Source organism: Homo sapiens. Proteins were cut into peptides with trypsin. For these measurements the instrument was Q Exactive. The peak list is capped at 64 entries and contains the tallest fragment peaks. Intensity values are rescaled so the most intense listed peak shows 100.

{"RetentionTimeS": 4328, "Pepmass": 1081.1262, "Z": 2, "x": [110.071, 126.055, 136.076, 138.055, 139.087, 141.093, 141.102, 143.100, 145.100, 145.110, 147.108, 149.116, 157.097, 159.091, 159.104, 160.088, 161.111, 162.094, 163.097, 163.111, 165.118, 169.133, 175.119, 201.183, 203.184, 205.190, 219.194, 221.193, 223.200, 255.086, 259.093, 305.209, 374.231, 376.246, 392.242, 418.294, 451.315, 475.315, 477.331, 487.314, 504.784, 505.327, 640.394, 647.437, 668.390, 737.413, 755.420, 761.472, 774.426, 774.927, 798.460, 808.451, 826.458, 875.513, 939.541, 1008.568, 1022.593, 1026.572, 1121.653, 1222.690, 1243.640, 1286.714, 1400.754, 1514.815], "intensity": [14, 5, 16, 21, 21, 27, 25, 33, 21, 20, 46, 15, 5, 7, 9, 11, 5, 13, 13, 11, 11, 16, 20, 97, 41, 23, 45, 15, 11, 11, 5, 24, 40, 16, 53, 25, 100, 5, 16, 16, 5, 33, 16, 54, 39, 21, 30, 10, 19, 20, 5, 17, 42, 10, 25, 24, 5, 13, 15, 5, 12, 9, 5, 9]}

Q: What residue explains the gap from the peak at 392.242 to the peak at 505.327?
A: The gap amounts to 113.085; the matching residue is leucine or isoleucine (L/I) at residue mass 113.084.

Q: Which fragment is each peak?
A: 136.076 = Imm-Y; 305.209 = intact tag; 392.242 = b1; 451.315 = y1; 477.331 = a2; 487.314 = b2-H2O; 505.327 = b2; 640.394 = a3; 647.437 = y3; 668.390 = b3; 737.413 = b4-H2O; 755.420 = b4; 761.472 = y4; 798.460 = a5; 808.451 = b5-H2O; 826.458 = b5; 875.513 = y5; 939.541 = b6; 1008.568 = b7-H2O; 1022.593 = y6; 1026.572 = b7; 1121.653 = b8-H2O; 1222.690 = y8; 1286.714 = b9; 1400.754 = b10; 1514.815 = b11

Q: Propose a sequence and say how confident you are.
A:
1. [+304.2054]-SLYSAISLFNNPVK[+304.2054] (prob. 99%)

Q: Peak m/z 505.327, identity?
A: m/z 505.327 is labelled b2, which refers to the first 2 residues (SL), charge 1+.

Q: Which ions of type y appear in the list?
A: y1, y3, y4, y5, y6 and y8.

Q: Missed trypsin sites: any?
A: No missed cleavages.

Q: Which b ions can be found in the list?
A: b1, b2, b3, b4, b5, b6, b7, b9, b10 and b11.